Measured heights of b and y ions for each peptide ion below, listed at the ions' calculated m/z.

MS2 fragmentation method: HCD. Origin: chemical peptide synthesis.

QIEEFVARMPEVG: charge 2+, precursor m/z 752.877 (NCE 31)
175.108 140 y2
242.150 290 b2
371.193 120 b3
401.203 280 y4
500.235 100 b4
532.244 120 y5
647.304 60 b5
688.345 310 y6
688.848 90 y12^2
759.382 779 y7
858.450 629 y8
973.510 100 b8
1005.519 589 y9
1104.551 120 b9
1134.561 400 y10
1263.604 999 y11
1330.646 60 b11
1376.688 50 y12

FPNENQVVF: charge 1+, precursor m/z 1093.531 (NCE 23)
245.128 20 b2
359.171 20 b3
488.214 70 b4
492.282 10 y4
602.257 100 b5
606.325 10 y5
730.315 260 b6
735.367 10 y6
829.384 799 b7
849.410 30 y7
928.452 999 b8
946.463 50 y8

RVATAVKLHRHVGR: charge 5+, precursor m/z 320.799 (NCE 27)
175.119 70 y1
232.140 80 y2
234.638 40 y4^2
254.481 20 y6^3
256.177 729 b2
292.175 20 y7^3
312.688 90 y5^2
327.214 490 b3
331.209 70 y3
334.874 220 y8^3
367.897 360 y9^3
381.218 380 y6^2
391.576 440 y10^3
425.258 260 y11^3
428.262 70 b4
437.760 779 y7^2
468.268 90 y4
499.299 10 b5
501.807 999 y8^2
551.341 400 y9^2
586.860 160 y10^2

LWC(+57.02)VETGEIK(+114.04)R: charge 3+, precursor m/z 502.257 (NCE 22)
175.119 60 y1
265.674 50 y3^2
300.171 350 b2
330.195 30 y4^2
358.706 80 y5^2
409.230 150 y6^2
417.257 140 y2
460.201 80 b3
473.751 70 y7^2
523.285 120 y8^2
530.341 180 y3
559.270 60 b4
603.301 999 y9^2
659.383 90 y4
688.312 100 b5
696.340 350 y10^2
716.405 180 y5
789.360 20 b6
817.453 180 y6
846.381 30 b7
946.495 110 y7
975.424 60 b8
1045.564 20 y8

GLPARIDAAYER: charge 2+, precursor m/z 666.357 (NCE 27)
171.113 60 b2
175.119 569 y1
304.162 40 y2
495.304 70 b5
581.304 240 y10^2
608.388 30 b6
609.299 999 y5
723.415 919 b7
794.452 50 b8
837.410 140 y7
865.489 110 b9
1028.552 90 b10
1157.595 380 b11

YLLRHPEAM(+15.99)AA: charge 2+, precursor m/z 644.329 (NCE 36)
161.092 120 y2
277.155 220 b2
308.127 100 y3
342.203 50 b5^2
379.165 40 y4
390.239 30 b3
390.729 50 b6^2
455.251 929 b7^2
490.769 929 b8^2
546.340 679 b4
562.798 30 y10^2
564.287 320 b9^2
605.260 90 y6
683.399 999 b5
742.319 20 y7
780.452 30 b6
898.420 50 y8
909.494 400 b7
980.531 240 b8
1011.504 90 y9
1127.567 30 b9